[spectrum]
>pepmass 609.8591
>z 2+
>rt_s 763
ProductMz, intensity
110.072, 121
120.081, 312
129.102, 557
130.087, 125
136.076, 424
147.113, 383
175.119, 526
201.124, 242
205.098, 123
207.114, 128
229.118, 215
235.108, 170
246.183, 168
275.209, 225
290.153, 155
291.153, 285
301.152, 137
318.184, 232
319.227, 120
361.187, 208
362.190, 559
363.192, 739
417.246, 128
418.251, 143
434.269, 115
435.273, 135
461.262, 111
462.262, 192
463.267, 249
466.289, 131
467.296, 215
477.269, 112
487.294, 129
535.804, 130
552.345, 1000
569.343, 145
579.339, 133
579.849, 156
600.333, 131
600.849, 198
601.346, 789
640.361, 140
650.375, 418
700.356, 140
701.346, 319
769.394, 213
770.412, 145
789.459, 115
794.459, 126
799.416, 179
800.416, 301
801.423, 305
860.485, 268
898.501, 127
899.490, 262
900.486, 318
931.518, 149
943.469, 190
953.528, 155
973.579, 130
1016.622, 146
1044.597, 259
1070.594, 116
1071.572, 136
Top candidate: DIIARPQHLR, 0.99
Modified residues: none | Formula: C53H91N19O14 | Calculated mass: 1217.6993 Da | Mass error: +3.6 ppm | Matched intensity: 31% | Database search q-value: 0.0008 | Source protein: Large ribosomal subunit protein eL21 (rpl21e, Q6M125) | Position in protein: 84-93 | Measured neutral mass: 1217.704 Da | Order not shown by the fragments: I3-R5, P6-Q7
Annotated peaks: Imm-H at 110.072, y_1 at 175.119, a_2 at 201.124, b_2 at 229.118, y_8-NH3²⁺ at 487.294, y_9²⁺ at 552.345, b_5 at 569.343, parent-H2O²⁺ at 600.849, parent-NH3²⁺ at 601.346, y_5 at 650.375, b_7 at 794.459, y_7-NH3 at 860.485, b_8 at 931.518, y_8-NH3 at 973.579, b_9 at 1044.597

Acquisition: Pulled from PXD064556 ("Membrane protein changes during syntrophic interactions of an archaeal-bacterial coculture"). Species listed for the study: Nitratidesulfovibrio vulgaris str. Hildenborough and Methanococcus maripaludis S2. enzyme=trypsin. Which instrument and fragmentation? Orbitrap Exploris 480 and HCD.